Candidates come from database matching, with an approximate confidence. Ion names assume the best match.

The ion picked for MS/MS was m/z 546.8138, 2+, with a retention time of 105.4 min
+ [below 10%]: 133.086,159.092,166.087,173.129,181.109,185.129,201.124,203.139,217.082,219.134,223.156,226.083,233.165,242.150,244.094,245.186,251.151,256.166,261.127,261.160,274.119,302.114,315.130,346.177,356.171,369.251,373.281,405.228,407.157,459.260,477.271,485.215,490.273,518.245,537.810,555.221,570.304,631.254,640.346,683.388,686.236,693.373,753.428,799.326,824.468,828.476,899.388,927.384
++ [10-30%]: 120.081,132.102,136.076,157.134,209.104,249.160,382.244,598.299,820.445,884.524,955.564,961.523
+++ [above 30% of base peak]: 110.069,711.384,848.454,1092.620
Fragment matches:
- 132.10: y1
- 245.19: y2
- 382.24: y3
- 884.52: y7
- 955.56: y8
- 209.10: b2
- 356.17: b3
- 485.22: b4
- 598.30: b5
- 711.38: b6
- 961.52: b8
- 693.37: b6-H2O
- 181.11: a2
- 570.30: a5
- 683.39: a6
- 537.81: p-H2O^2
- 1092.62: p
- 223.16: int(IH-CO)
- 251.15: int(IH)
- 110.07: H immonium
- 120.08: F immonium
Proposed peptides:
1) HAFEIIHLL	0.99
Modified residues: none; Elemental formula: C53H81N13O12; Monoisotopic mass: 1091.6128 Da; Precursor mass error: +0.3 ppm; Intensity explained: 53%; Bonds covered: 8 of 8; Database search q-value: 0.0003; Protein match: Small ribosomal subunit protein uS7 (RPS5, P46782); Position in protein: 95-103; Measured neutral mass: 1091.613 Da

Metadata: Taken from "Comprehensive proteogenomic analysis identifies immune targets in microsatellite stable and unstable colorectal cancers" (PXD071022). Origin (species): Homo sapiens. The sample: material: primary tumor tissue (rectum); clinical group: rectum adenocarcinoma; extract: HLA class I peptides (W6/32 immunoprecipitation). Digestion protocol: none (no protease). Acquisition instrument: Orbitrap Ascend.